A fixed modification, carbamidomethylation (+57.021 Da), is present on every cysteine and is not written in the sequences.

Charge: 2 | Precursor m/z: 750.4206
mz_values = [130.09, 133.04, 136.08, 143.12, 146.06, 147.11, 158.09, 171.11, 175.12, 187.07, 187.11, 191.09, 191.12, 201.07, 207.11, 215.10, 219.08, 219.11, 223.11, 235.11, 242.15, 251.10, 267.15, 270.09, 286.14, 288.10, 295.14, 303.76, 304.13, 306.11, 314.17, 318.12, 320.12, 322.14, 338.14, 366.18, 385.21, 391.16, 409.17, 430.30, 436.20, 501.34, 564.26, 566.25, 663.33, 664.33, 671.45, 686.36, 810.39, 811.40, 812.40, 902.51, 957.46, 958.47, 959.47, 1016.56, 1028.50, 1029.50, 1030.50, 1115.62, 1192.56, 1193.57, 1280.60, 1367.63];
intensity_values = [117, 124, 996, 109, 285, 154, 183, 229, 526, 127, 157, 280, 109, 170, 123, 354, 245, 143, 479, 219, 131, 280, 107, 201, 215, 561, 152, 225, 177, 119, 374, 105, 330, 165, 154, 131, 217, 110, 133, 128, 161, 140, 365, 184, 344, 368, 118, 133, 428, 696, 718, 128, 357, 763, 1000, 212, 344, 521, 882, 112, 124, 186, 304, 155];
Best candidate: VDVAVNCAGIAVAIK (90%)
Modifications: only the fixed ones
Molecular formula: C65H114N18O20S
Mass error: +5.9 ppm
Backbone bonds with an ion: 9 of 14
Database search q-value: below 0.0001
Assigned peaks: 147.11 y1; 430.30 y4; 501.34 y5; 671.45 y7; 902.51 y9; 1016.56 y10; 1115.62 y11; 215.10 b2; 314.17 b3; 385.21 b4; 130.09 y1-NH3; 187.11 a2; 133.04 immonium C(cam)
Likely co-fragmented peptide: MSSYAFFVQTCR (2+), giving 175.12 y1; 219.08 b2; 306.11 b3; 436.20 y3; 564.26 y4; 663.33 y5; 810.39 y6; 957.46 y7; 1028.50 y8

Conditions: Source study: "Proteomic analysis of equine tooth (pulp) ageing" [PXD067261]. The sample under study is from Equus caballus. Label-free proteomics of horse cheek tooth dental pulp to characterise protein changes with ageing and dental disease. Teeth came from mature adult, old healthy and diseased (apical infection) horses, with old healthy teeth as age-matched controls for disease. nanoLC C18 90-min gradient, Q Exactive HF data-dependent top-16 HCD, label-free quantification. Sample details: material: dental pulp of cheek tooth; extract: guanidine hydrochloride extract. The peptides result from digestion with trypsin. MS instrument: Q Exactive HF.